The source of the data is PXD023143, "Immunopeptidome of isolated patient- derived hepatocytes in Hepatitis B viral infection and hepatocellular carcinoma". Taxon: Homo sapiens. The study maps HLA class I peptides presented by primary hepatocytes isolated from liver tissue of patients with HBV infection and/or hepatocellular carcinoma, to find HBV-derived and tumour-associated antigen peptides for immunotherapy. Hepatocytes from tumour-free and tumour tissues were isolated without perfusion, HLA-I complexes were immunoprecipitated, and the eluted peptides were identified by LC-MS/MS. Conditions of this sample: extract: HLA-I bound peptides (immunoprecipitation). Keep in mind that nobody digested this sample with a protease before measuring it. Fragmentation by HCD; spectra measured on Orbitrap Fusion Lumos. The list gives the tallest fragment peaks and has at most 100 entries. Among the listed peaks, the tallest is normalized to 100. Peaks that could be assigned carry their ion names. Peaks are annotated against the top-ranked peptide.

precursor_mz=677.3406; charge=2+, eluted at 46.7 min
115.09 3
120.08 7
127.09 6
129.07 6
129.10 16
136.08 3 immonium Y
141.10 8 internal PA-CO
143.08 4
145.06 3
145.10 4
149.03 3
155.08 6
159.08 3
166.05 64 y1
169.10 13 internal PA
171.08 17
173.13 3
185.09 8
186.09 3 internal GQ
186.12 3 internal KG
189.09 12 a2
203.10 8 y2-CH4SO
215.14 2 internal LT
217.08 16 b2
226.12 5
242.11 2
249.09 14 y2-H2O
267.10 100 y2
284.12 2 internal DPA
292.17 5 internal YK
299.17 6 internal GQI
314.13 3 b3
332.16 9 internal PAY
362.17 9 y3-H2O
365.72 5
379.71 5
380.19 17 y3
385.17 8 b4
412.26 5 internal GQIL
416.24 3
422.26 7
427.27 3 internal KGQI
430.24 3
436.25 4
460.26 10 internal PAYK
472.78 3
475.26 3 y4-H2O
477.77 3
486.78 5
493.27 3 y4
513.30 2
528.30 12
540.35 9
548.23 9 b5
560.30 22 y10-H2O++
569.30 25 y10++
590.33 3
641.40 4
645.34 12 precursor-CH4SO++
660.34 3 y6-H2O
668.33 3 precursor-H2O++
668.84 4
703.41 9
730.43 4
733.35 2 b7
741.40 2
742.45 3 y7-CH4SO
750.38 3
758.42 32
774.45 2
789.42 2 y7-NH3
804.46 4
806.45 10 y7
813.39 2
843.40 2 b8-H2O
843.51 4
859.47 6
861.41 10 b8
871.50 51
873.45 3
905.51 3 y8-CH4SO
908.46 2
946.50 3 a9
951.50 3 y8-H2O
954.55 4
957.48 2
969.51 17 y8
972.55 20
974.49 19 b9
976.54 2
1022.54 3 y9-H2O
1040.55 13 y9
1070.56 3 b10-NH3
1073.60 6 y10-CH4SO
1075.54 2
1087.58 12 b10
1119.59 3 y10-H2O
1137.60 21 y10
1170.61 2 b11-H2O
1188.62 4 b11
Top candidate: TDPAYKGQILTM[Oxidation] (confident)
Formula: C59H96N14O20S
Precursor error: +1.5 ppm
Matched intensity: 63%
Cleavages seen: 9 of 11
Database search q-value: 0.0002
Protein match: Carbamoyl-phosphate synthase [ammonia], mitochondrial (CPS1, P31327)
Residues: 85-96
Protein's organism: Homo sapiens
Precursor neutral mass: 1352.667 Da
Order not fixed by the main ion series: T1-D2, K6-G7